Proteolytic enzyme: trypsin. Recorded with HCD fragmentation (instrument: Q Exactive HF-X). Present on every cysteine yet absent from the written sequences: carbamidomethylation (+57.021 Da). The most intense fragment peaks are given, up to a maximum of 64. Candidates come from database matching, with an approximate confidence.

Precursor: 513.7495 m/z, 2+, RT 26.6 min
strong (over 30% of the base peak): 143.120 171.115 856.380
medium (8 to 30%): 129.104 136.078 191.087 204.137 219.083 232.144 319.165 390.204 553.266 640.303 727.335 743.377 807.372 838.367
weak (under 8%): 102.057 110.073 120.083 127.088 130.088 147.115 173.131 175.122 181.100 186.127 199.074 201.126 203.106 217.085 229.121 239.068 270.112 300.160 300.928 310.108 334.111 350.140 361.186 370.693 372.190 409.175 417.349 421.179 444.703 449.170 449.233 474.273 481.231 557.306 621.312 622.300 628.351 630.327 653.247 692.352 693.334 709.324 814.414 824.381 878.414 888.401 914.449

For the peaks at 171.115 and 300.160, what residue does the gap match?
Observed 129.045, residue mass 129.043, matched to glutamate (E).

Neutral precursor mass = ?
1025.484 Da, obtained as 2 × (m/z − 1.00728).

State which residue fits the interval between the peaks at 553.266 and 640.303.
Gap: 87.037 | Match: serine (S) | Residue mass: 87.032

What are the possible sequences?
AVESSYADGK
Estimated probability: 99%

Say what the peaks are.
102.057 [immonium E], 129.104 [y1-H2O], 130.088 [y1-NH3], 136.078 [immonium Y], 143.120 [a2], 147.115 [y1], 171.115 [b2], 186.127 [y2-H2O], 199.074 [internal ES-H2O], 201.126 [internal VE-CO], 204.137 [y2], 217.085 [internal ES], 229.121 [internal VE], 300.160 [b3], 319.165 [y3], 350.140 [internal YAD], 372.190 [y4-H2O], 390.204 [y4], 409.175 [internal SSYA], 553.266 [y5], 640.303 [y6], 709.324 [y7-H2O], 727.335 [y7], 838.367 [y8-H2O], 856.380 [y8]

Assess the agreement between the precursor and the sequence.
Expected m/z 513.7406; deviation +17.4 ppm.